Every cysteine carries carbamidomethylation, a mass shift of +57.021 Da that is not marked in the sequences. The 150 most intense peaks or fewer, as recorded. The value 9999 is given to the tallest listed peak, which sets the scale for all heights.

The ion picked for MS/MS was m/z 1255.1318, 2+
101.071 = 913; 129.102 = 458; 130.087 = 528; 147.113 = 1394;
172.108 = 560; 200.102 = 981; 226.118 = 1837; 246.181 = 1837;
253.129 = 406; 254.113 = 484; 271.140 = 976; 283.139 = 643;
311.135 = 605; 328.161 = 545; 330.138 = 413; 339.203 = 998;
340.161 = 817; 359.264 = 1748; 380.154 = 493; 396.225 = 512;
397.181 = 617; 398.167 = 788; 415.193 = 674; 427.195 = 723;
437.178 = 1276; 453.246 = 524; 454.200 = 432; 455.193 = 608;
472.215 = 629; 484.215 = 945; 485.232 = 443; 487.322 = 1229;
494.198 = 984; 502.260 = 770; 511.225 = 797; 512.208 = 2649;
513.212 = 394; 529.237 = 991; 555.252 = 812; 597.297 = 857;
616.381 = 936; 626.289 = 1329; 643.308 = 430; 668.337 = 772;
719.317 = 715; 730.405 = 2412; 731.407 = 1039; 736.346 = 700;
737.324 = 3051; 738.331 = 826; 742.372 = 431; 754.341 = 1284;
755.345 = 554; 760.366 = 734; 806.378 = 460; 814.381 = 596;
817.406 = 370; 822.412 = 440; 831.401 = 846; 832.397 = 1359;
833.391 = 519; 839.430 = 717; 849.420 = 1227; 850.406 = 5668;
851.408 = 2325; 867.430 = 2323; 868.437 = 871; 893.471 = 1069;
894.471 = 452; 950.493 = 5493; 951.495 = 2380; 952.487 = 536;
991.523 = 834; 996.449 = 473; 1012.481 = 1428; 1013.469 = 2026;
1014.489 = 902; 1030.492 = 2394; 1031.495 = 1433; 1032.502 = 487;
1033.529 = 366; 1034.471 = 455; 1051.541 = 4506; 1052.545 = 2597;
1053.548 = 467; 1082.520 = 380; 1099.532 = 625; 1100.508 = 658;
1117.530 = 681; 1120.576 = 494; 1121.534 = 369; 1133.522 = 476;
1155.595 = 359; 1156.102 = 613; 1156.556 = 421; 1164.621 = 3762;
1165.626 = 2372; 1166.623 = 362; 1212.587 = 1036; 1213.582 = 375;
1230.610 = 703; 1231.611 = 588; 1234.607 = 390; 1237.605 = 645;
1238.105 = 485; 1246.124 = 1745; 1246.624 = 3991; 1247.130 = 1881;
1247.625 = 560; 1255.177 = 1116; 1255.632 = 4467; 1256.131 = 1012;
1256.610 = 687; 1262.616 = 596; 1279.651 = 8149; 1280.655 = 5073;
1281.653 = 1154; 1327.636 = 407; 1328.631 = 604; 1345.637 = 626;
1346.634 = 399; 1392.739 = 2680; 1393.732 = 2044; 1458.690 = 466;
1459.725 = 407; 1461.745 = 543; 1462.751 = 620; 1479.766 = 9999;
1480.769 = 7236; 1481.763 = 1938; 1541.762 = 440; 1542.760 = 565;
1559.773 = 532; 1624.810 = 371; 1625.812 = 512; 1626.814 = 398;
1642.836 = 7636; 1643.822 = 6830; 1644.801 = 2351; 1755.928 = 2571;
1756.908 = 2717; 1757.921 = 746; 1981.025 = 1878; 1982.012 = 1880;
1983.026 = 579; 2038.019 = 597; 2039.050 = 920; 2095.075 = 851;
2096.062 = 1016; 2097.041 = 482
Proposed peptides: {"QAAGSGGPQLYSIDLTGYNEQLVK": "low, 50%", "QAAGSGGPQLYSIDLTGYNEQIVK": "low, 50%"}
Mass alone cannot separate the I and L versions.
Annotated peaks for the first candidate: 147.113 = y1, 246.181 = y2, 359.264 = y3, 487.322 = y4, 730.405 = y6, 893.471 = y7, 950.493 = y8, 1051.541 = y9, 1164.621 = y10, 1279.651 = y11, 1392.739 = y12, 1479.766 = y13, 1642.836 = y14, 1755.928 = y15, 1981.025 = y17, 2095.075 = y19, 200.102 = b2, 271.140 = b3, 328.161 = b4, 415.193 = b5, 472.215 = b6, 529.237 = b7, 626.289 = b8, 754.341 = b9, 867.430 = b10, 1030.492 = b11, 1117.530 = b12, 1230.610 = b13, 1345.637 = b14, 1559.773 = b16, 129.102 = y1-18, 130.087 = y1-17, 1033.529 = y9-18, 1262.616 = y11-17, 1461.745 = y13-18, 1462.751 = y13-17, 1624.810 = y14-18, 1625.812 = y14-17, 253.129 = b3-18, 254.113 = b3-17, 311.135 = b4-17, 397.181 = b5-18, 398.167 = b5-17, 454.200 = b6-18, 455.193 = b6-17, 511.225 = b7-18, 512.208 = b7-17, 737.324 = b9-17, 849.420 = b10-18, 850.406 = b10-17, 1012.481 = b11-18, 1013.469 = b11-17, 1100.508 = b12-17, 1212.587 = b13-18, 1327.636 = b14-18, 1541.762 = b16-18, 101.071 = a1, 172.108 = a2, 839.430 = a10, 1246.124 = precursor-18(2+), 1246.624 = precursor-17(2+), 226.118 = PQ internal, 283.139 = GPQ internal, 339.203 = PQL internal, 340.161 = GGPQ internal, 396.225 = GPQL internal, 485.232 = NEQL internal, 513.212 = b7-17+i, 731.407 = y6+i, 738.331 = b9-17+i, 755.345 = b9+i, 851.408 = b10-17+i, 868.437 = b10+i, 894.471 = y7+i, 951.495 = y8+i, 1031.495 = b11+i, 1032.502 = b11+2i, 1052.545 = y9+i, 1053.548 = y9+2i, 1165.626 = y10+i, 1166.623 = y10+2i, 1213.582 = b13-18+i, 1231.611 = b13+i, 1247.130 = precursor-17(2+)+i, 1247.625 = precursor-17(2+)+2i, 1280.655 = y11+i, 1281.653 = y11+2i, 1328.631 = b14-18+i, 1346.634 = b14+i, 1393.732 = y12+i, 1480.769 = y13+i, 1481.763 = y13+2i, 1542.760 = b16-18+i, 1626.814 = y14-17+i, 1982.012 = y17+i, 1983.026 = y17+2i, 2096.062 = y19+i

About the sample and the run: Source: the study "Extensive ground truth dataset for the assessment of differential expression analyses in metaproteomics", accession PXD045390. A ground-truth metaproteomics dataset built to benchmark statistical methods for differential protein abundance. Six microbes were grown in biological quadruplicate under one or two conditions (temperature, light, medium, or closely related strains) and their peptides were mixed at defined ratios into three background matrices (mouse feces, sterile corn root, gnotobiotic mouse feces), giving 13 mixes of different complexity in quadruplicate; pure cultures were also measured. Proteins were subjected to digestion with trypsin. Fragment spectra were generated by HCD and measured on Orbitrap Exploris 480.